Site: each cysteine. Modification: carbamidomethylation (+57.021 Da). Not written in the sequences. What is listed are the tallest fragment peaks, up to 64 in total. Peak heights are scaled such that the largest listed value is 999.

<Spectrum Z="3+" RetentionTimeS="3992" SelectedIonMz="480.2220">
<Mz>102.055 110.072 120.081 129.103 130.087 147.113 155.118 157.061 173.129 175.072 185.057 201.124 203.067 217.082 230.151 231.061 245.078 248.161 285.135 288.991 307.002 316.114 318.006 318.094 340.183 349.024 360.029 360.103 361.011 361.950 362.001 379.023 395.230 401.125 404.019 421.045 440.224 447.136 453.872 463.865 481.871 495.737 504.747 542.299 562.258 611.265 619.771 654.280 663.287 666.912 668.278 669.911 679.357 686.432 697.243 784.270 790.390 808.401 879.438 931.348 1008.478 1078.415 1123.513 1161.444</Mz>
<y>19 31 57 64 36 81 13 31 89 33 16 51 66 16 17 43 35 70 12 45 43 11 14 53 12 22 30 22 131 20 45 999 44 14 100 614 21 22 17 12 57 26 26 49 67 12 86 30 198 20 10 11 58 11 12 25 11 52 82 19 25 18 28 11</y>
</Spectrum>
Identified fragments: y1+ (147.113) | y2+ (248.161) | y3+ (395.230) | y4+ (542.299) | y5+ (679.357) | y5++ (340.183) | y6+ (808.401) | y7+ (879.438) | y7++ (440.224) | y8+ (1008.478) | y8++ (504.747) | y9+ (1123.513) | y9++ (562.258) | y10++ (619.771) | y11++ (663.287) | b2+ (201.124) | y1-H2O+ (129.103) | y1-NH3+ (130.087) | y2-H2O+ (230.151) | y6-H2O+ (790.390) | y8-H2O++ (495.737) | y11-H2O++ (654.280) | a2+ (173.129) | internal DEA (316.114) | internal SDD (318.094) | internal DDE (360.103) | internal SDDE (447.136) | immonium E (102.055) | immonium H (110.072) | immonium F (120.081)
Possible peptides:
#1 LSDDEAEHFFTK (99%)
Mods: none | Chemical formula: C64H91N15O23 | Calculated monoisotopic mass: 1437.6412 Da | Intensity explained: 36% | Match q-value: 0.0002 | Protein: Hemelipoglycoprotein, putative (IscW_ISCW021709, B7Q406) | Protein positions: 412-423 | Protein's organism: Ixodes scapularis | Observed mass: 1437.644 Da | Residues whose order the peaks leave open: none

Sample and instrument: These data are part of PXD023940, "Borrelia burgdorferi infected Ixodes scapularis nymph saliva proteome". Conditions of this sample: organism: Ixodes scapularis; material: saliva. Cleavage enzyme: trypsin. MS/MS acquired on Q Exactive.